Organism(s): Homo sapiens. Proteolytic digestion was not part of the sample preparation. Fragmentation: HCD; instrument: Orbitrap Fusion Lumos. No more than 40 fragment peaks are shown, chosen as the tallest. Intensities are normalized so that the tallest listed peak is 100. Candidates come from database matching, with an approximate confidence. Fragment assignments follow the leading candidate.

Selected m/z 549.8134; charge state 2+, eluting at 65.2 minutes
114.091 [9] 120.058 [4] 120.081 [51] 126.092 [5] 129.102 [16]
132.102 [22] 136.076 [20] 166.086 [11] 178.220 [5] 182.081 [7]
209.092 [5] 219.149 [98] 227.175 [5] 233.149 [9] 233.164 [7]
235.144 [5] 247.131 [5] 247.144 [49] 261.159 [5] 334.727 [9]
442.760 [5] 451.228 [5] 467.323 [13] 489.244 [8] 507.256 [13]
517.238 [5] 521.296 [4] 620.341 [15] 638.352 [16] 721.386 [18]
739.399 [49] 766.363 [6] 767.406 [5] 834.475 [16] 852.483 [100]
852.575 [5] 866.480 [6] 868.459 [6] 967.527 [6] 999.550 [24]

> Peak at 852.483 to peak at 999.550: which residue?
Spacing 147.067 -> phenylalanine (F), residue mass 147.068.

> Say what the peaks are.
* 132.10 = y1
* 233.15 = y2
* 638.35 = y6
* 739.40 = y7
* 852.48 = y8
* 999.55 = y9
* 247.14 = b2
* 866.48 = b8
* 967.53 = b9
* 114.09 = y1-18
* 620.34 = y6-18
* 721.39 = y7-18
* 834.48 = y8-18
* 219.15 = a2
* 233.16 = internal FL-28
* 261.16 = internal FL
* 120.08 = immonium F
* 136.08 = immonium Y

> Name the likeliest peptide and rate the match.
  VFLTKGGYTL, probability 99%